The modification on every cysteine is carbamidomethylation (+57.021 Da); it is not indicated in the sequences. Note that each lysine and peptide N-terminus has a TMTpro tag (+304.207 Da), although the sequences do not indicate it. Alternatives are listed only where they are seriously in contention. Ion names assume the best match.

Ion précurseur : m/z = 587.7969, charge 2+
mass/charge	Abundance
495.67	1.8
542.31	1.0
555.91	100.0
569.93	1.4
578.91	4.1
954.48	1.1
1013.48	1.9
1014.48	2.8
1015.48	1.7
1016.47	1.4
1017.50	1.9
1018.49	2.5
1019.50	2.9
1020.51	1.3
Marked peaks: 578.91 (precursor-H2O^2)
Peptide: GPSYGM(+15.99)SR (confidence 60%)
Neutral mass: 1173.579 Da

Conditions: This one is from Rattus norvegicus. Sample conditions: strain: Sprague Dawley; material: supraoptic nucleus (neuronal cell bodies); group: treatments mixed within TMT plex: control and 48 h water deprivation; fraction: 12. The peptides result from digestion with trypsin. Mass spectrometer Orbitrap Fusion Lumos, fragmentation CID. Expect fragment mass errors of up to 0.5 m/z.